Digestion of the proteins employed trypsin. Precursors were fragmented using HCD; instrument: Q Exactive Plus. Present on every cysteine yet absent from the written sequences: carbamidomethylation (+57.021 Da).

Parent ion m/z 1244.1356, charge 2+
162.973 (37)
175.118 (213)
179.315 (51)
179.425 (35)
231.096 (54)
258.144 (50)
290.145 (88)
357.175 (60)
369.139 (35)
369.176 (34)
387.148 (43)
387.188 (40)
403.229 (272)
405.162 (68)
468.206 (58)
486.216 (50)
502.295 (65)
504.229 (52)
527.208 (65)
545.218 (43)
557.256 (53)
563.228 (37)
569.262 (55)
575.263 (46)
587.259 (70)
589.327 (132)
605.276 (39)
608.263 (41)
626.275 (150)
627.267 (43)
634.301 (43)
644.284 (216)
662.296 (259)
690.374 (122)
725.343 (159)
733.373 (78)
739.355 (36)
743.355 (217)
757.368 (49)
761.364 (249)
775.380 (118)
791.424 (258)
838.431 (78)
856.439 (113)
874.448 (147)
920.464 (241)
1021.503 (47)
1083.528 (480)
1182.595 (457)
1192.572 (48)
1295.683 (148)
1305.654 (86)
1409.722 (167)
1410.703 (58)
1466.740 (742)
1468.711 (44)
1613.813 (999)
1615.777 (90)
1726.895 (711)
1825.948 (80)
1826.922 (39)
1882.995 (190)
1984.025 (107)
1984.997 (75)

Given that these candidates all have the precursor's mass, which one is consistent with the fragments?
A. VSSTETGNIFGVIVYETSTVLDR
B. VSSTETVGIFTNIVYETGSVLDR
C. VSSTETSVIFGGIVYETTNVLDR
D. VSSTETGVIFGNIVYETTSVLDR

Option D. The b and y ion matches total 18 for A, 15 for B, 9 for C and 25 for D.

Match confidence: 99%
What each peak is:
1613.813 → y14
1466.740 → y13
1726.895 → y15
1083.528 → y9
1182.595 → y10
403.229 → y3
662.296 → b7
791.424 → y7
761.364 → b8
920.464 → y8
743.355 → b8-H2O
644.284 → b7-H2O
175.118 → y1
1882.995 → y17
1409.722 → y12
1295.683 → y11
874.448 → b9
589.327 → y5
690.374 → y6
856.439 → b9-H2O
1984.025 → y18
290.145 → y2
1305.654 → b13
1825.948 → y16
733.373 → a8
587.259 → b6-H2O
405.162 → int(SSTE)
502.295 → y4
357.175 → b4-H2O
231.096 → int(TE)
504.229 → b5
258.144 → int(TGV)
486.216 → b5-H2O
1192.572 → b12
634.301 → a7
387.188 → int(ETGV)
605.276 → b6